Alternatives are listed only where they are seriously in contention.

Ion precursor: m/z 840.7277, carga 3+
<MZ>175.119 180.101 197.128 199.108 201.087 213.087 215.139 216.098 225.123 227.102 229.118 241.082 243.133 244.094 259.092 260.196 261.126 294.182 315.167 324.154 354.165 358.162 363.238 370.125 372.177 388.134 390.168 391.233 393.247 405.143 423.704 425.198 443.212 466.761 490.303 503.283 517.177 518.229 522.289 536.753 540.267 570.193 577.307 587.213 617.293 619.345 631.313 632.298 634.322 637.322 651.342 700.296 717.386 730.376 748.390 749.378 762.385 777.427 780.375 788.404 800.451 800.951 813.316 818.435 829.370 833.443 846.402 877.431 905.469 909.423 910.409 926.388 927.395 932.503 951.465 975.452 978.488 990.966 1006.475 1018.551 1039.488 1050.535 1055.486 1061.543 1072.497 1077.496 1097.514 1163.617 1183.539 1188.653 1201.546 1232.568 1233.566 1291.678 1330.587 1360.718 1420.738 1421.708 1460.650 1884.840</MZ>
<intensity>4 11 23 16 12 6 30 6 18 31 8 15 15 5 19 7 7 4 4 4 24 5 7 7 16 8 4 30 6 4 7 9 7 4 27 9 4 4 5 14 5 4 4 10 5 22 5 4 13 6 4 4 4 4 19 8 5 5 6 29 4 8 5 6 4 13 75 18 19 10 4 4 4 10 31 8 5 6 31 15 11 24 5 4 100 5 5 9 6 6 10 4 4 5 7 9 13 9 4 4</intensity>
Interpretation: EIEAPPPVVEEEEPEPDMNEIK
Chance of being right: 99%
Elemental formula: C109H170N24O42S | Error: -0.5 ppm | Cleavages seen: 16 of 21 | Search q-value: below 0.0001 | Precursor neutral mass: 2519.161 Da | Residues whose order the peaks leave open: E1-I2, P7-V8, P16-D17, N19-E20, I21-K22
Interpreted peaks:
215.139	a2
225.123	b2-H2O
243.133	b2
260.196	y2
294.182	PPV internal
324.154	PEP internal
354.165	b3-H2O
358.162	VEE internal
370.125	EEE-H2O internal
372.177	b3
388.134	EEE internal
391.233	PPPV internal
393.247	PPVV internal
423.704	y7^2+
425.198	b4-H2O
443.212	b4
490.303	PPPVV internal
503.283	y4
517.177	EEEE internal
522.289	PPVVE internal
536.753	y9^2+
540.267	b5
587.213	PDMNE internal
617.293	y5-NH3
619.345	PPPVVE internal
634.322	y5
637.322	b6
700.296	PDMNEI internal
829.370	y7-NH3
833.443	b8
846.402	y7
932.503	b9
975.452	y8
990.966	y17^2+
1039.488	y18^2+
1055.486	y9-NH3
1061.543	b10
1072.497	y9
1183.539	y10-H2O
1201.546	y10
1330.587	y11

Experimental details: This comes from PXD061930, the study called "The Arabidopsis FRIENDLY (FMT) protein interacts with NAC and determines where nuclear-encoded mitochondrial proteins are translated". This sample is of Arabidopsis thaliana origin. The peptides result from digestion with trypsin. Acquisition instrument: Q Exactive Plus.